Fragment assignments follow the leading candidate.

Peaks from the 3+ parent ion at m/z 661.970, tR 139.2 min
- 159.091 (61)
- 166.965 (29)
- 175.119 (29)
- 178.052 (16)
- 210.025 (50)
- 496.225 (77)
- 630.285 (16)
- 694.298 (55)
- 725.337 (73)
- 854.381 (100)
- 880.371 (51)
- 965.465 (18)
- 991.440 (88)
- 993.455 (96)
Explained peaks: 175.119: y1 | 725.337: y5 | 854.381: y6 | 991.440: y7 | 496.225: y7²⁺ | 694.298: b5 | 880.371: b6 | 993.455: b7 | 630.285: b9²⁺ | 965.465: a7 | 159.091: imm W
What it could be:
1) MRDYQWLHEYC(+57.02)LNR - 75%
2) MRDYQWLHEYC(+57.02)INR - 10%
Precursor neutral mass: 1982.888 Da

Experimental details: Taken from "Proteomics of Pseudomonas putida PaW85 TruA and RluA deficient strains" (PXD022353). The sample is from Pseudomonas putida KT2440. Experimental condition: strain: PaW85 (KT2440 isogenic); material: whole cells; genotype: truA deletion; medium: M9 glucose + casamino acids; time: mid-log phase. Protein cleavage by trypsin. Data were collected on LTQ Orbitrap XL.